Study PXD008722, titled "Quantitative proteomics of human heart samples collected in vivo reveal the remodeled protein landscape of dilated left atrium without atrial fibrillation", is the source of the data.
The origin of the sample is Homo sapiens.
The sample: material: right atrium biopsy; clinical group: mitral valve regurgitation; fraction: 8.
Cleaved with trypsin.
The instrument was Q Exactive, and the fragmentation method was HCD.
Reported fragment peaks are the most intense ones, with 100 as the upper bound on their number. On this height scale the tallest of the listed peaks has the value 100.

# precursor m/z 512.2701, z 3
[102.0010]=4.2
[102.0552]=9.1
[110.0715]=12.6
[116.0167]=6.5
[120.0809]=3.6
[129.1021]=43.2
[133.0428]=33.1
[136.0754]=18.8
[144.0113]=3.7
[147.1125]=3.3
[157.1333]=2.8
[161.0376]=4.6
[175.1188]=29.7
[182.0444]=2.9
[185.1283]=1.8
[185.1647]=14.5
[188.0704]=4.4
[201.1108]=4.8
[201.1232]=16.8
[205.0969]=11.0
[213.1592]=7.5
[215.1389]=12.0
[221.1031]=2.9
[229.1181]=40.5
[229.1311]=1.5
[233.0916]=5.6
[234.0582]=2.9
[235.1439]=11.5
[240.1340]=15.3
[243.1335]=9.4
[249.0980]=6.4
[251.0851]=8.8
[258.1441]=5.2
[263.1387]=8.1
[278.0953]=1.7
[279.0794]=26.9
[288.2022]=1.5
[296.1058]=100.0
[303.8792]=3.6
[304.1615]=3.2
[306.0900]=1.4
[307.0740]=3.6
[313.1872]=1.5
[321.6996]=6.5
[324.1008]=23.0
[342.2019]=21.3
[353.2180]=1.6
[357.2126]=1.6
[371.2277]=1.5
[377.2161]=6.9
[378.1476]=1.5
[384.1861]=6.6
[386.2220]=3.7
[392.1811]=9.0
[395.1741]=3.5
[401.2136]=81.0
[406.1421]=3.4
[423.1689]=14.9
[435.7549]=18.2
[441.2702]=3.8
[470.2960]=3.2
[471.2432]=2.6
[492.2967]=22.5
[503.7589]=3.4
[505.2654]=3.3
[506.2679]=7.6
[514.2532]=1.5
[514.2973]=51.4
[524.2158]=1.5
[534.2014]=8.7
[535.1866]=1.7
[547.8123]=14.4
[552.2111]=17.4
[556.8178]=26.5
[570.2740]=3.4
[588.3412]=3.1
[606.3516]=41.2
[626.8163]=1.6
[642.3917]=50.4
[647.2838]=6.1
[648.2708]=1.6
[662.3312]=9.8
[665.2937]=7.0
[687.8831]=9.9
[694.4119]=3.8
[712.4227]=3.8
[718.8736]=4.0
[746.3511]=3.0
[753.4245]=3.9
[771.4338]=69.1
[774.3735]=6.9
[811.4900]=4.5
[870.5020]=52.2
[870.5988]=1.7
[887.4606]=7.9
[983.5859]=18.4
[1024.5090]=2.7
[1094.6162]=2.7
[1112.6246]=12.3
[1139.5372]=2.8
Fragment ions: 175.1188 [y1 +R] | 304.1615 [y2 +E] | 401.2136 [y3 +P] | 201.1108 [y3^2] | 514.2973 [y4 +L] | 642.3917 [y5 +K] | 321.6996 [y5^2] | 771.4338 [y6 +E] | 386.2220 [y6^2] | 870.5020 [y7 +V] | 435.7549 [y7^2] | 983.5859 [y8 +I] | 492.2967 [y8^2] | 1112.6246 [y9 +E] | 556.8178 [y9^2] | 606.3516 [y10^2 +V] | 687.8831 [y11^2 +Y] | 324.1008 [b2 +C(cam)Y] | 423.1689 [b3 +V] | 552.2111 [b4 +E] | 665.2937 [b5 +I] | 384.1861 [y3-NH3] | 313.1872 [y5-NH3^2] | 753.4245 [y6-H2O] | 377.2161 [y6-H2O^2] | 1094.6162 [y9-H2O] | 547.8123 [y9-H2O^2] | 306.0900 [b2-H2O] | 534.2014 [b4-H2O] | 647.2838 [b5-H2O] | 746.3511 [b6-H2O] | 133.0428 [a1] | 296.1058 [a2] | 395.1741 [a3] | 524.2158 [a4] | 506.2679 [parent-H2O^3] | 185.1647 [internal IV-CO] | 201.1232 [internal VE-CO] | 213.1592 [internal IV] | 215.1389 [internal EI-CO] | 229.1181 [internal VE] | 235.1439 [internal YV-CO] | 240.1340 [internal EK-H2O] | 243.1335 [internal EI] | 258.1441 [internal EK] | 263.1387 [internal YV] | 342.2019 [internal VEI] | 353.2180 [internal EKL-H2O] | 357.2126 [internal VEK] | 371.2277 [internal EKL] | 392.1811 [internal YVE] | 441.2702 [internal VEIV] | 470.2960 [internal IVEK] | 471.2432 [internal EIVE] | 505.2654 [internal YVEI] | 102.0552 [imm. E] | 136.0754 [imm. Y]
Match: C(cam)YVEIVEKLPER
Match probability: 99%
Other possibilities: none
Share of listed intensity explained: 80%
Bonds covered: 11 of 11
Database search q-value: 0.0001
Observed mass: 1533.788 Da
Residues the ladder does not order: none